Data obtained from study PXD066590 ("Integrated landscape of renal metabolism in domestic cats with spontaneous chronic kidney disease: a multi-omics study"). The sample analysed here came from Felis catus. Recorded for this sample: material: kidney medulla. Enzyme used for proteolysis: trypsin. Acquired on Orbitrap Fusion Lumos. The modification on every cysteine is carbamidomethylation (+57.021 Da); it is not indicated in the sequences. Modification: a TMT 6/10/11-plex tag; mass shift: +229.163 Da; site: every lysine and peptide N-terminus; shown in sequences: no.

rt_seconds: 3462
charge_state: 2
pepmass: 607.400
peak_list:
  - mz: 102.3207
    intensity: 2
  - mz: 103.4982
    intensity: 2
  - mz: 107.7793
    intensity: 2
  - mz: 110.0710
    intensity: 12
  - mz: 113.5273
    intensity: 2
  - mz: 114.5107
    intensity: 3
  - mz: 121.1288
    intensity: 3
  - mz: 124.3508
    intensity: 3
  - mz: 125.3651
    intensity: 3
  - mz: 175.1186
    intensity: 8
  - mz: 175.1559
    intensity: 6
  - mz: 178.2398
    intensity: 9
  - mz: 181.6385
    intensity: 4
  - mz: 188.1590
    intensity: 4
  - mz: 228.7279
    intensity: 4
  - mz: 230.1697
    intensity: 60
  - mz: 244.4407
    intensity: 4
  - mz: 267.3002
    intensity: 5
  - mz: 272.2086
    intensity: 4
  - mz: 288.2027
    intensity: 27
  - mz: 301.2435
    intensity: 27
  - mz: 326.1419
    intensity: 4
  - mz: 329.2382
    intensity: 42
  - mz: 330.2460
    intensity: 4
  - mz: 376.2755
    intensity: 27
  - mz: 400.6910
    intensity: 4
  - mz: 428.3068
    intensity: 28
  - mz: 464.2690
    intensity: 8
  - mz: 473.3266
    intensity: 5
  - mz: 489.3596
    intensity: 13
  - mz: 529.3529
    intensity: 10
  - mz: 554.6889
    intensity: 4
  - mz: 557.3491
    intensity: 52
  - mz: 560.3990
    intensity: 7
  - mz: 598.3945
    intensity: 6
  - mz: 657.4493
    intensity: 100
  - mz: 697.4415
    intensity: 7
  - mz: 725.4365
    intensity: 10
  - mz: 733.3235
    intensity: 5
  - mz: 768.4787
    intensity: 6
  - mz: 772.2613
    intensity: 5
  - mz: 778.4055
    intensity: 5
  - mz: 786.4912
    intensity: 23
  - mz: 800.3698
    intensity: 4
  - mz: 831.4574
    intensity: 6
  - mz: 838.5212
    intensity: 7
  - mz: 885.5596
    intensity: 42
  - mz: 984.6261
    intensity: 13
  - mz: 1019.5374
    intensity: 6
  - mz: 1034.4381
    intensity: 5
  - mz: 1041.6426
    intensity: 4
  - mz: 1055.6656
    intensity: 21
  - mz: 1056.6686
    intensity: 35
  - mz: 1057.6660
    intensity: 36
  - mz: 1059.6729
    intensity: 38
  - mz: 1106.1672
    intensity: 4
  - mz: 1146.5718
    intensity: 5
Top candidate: VVEPALK 0.99
Modified residues: only the fixed ones
Molecular formula: C51[13C]8H102N10[15N]2O14
Theoretical neutral mass: 1212.7848 Da
Share of listed intensity explained: 59%
Cleavages seen: 6 of 6
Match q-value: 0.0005
Protein's organism: Felis catus
Order not fixed by the main ion series: none
Identified fragments: 376.2755 (y1); 489.3596 (y2); 560.3990 (y3); 657.4493 (y4); 786.4912 (y5); 885.5596 (y6); 329.2382 (b1); 428.3068 (b2); 557.3491 (b3); 725.4365 (b5); 838.5212 (b6); 768.4787 (y5-H2O); 301.2435 (a1); 529.3529 (a3); 697.4415 (a5); 598.3945 (prec-H2O 2+); 230.1697 (whole tag)